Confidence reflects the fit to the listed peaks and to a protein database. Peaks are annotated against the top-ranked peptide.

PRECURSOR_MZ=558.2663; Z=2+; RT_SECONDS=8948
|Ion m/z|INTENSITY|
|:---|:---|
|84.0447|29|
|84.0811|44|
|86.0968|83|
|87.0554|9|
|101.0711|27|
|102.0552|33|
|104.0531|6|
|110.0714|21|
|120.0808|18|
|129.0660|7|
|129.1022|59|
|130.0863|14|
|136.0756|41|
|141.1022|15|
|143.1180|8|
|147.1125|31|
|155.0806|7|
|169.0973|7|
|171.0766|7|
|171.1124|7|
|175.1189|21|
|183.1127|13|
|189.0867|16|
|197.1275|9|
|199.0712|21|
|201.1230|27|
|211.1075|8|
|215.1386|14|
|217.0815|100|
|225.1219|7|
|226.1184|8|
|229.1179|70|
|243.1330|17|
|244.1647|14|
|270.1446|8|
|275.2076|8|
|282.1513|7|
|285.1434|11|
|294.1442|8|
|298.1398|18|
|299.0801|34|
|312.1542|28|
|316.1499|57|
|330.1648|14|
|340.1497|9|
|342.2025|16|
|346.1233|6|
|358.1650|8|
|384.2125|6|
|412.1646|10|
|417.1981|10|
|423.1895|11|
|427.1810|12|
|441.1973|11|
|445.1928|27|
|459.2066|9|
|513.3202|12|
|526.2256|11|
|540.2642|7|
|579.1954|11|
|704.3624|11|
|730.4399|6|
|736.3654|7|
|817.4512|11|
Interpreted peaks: y1 at 147.1125, y2 at 244.1647, y6 at 704.3624, y7 at 817.4512, b2 at 299.0801, b3 at 412.1646, y1-H2O at 129.1022, y1-NH3 at 130.0863, y5-H2O++ at 294.1442, imm K-NH3 at 84.0811, imm L/I at 86.0968, imm H at 110.0714
Putative peptide: C(cm)HLVLC(cm)SPK (0.99)
Molecular formula: C47H78N12O15S2; Calculated mass: 1114.5151 Da; Share of listed intensity explained: 28%; Bond coverage: 4 of 8; Observed mass: 1114.518 Da

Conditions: The study's record names Callithrix jacchus and Mus musculus. The study tracks how the protein composition of the postsynaptic density changes during brain development in mice (2 to 12 weeks) and common marmosets (0 to 24 months) using label-free proteomics of purified postsynaptic density fractions. This dataset holds a single marmoset brain run, so it supports no within-dataset comparison. The sample: health: normal; time: adult; extract: postsynaptic density fraction. Cleaved with trypsin. The mass spectrometer used was Q Exactive HF-X, with HCD as the fragmentation method.